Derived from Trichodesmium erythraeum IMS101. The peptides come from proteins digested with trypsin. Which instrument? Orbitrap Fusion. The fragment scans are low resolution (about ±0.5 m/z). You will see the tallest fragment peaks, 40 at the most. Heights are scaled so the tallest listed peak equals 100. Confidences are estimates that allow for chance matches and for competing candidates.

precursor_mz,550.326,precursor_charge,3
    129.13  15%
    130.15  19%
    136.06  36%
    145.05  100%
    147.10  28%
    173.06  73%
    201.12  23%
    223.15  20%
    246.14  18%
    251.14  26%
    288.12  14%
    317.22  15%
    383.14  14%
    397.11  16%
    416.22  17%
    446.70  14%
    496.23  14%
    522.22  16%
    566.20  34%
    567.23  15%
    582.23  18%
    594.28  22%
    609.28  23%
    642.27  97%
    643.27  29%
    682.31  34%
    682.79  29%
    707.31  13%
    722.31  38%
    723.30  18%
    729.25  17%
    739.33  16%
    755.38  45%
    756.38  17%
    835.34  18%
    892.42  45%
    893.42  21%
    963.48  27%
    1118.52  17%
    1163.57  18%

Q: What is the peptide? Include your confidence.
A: TAISLSLAHLPEVAVK (near certain, 99%)

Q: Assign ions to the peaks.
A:
y1-H2O: 129.13
a2: 145.05
y1: 147.10
b2: 173.06
y2: 246.14
y3: 317.22
y4: 416.22
y8++: 446.70
y11++: 582.23
y6: 642.27
y6 13C: 643.27
y13++: 682.31
b8-H2O or y14++: 739.33
y7: 755.38
y7 13C: 756.38
y8: 892.42
y8 13C: 893.42
y9: 963.48
y11: 1163.57

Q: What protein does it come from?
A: FIST C-domain domain-containing protein (Tery_3390, Q10Z33), residues 87 to 102.

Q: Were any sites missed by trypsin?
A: The peptide contains none.

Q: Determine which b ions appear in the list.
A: b2.